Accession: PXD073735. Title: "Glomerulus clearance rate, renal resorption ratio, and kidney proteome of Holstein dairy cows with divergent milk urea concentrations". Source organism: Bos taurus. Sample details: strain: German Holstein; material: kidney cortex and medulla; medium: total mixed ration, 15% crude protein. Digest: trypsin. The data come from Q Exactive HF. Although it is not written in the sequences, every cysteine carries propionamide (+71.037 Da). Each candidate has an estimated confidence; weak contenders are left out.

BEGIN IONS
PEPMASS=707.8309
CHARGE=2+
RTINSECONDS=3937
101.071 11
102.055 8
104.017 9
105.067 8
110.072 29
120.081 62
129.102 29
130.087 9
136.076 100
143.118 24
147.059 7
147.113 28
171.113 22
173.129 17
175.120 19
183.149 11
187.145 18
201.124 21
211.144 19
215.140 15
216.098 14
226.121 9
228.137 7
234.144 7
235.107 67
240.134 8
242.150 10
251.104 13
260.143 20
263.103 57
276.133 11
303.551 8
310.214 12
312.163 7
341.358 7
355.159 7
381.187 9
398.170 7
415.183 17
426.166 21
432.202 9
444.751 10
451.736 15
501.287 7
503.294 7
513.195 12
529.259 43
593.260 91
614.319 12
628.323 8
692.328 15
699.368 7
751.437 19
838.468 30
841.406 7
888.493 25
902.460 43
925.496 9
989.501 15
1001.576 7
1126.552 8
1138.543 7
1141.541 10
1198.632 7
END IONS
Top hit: DFYSPLVPDSM[Oxidation]K [99%]
Modified residues: oxidation on M11
Molecular formula: C64H95N13O21S
Mass error: -1.0 ppm
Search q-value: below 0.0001
Peak identities: 120.081 = immonium F | 129.102 = y1-H2O | 130.087 = y1-NH3 | 136.076 = immonium Y | 147.113 = y1 | 183.149 = int PL-CO | 211.144 = int PL | 235.107 = a2 | 251.104 = int YS | 263.103 = b2 | 310.214 = int PLV | 398.170 = a3 | 426.166 = b3 | 451.736 = y8^2+ | 513.195 = b4 | 529.259 = y5-CH4SO | 593.260 = y5 | 692.328 = y6 | 838.468 = y8-CH4SO | 902.460 = y8 | 925.496 = y9-CH4SO | 989.501 = y9
Apparently also in the isolation window: AVEDIHGLFSLSK, charge 2, m/z 708.38; its peaks: 171.113 = b2 | 234.144 = y2 | 415.183 = b4 | 751.437 = y7 | 888.493 = y8 | 1001.576 = y9